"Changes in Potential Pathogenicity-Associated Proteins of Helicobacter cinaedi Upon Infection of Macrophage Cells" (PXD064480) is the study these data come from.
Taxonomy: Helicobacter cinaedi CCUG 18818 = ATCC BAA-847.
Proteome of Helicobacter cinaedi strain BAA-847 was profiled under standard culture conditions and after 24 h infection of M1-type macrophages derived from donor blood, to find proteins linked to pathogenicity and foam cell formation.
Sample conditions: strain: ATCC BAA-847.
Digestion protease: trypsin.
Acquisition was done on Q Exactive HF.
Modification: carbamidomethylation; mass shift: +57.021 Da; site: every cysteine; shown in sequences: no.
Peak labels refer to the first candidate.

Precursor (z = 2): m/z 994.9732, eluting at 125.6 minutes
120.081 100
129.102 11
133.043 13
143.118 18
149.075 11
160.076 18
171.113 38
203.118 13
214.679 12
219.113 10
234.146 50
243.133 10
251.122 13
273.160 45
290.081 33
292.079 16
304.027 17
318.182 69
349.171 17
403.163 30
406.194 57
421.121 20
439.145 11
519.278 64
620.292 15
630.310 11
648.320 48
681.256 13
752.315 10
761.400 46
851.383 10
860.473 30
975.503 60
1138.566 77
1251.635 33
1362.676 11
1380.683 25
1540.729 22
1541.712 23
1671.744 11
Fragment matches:
Imm-F	120.081
y1-H2O	129.102
Imm-C(cam)	133.043
a2	143.118
b2	171.113
internal-AF	219.113
y2	234.146
internal-EL	243.133
internal-CE	290.081
internal-MC	292.079
b3	318.182
y3	349.171
internal-CEL	403.163
y4	406.194
internal-MCE	421.121
internal-FMC	439.145
y5	519.278
y6-H2O	630.310
y6	648.320
y7	761.400
b7	851.383
y8	860.473
y9	975.503
y10	1138.566
y11	1251.635
y12-H2O	1362.676
y12	1380.683
y13	1540.729
y14	1671.744
What it could be:
* VAFMCELYDVLELGDSK, almost certain, 99%
Elemental formula: C88H137N19O29S2
Monoisotopic mass: 1987.9271 Da
Explained intensity: 83%
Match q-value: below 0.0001
Protein match: Flavin reductase like domain-containing protein (HCBAA847_0993, A0AAI8QG30)
Organism: Helicobacter cinaedi
Measured neutral mass: 1987.932 Da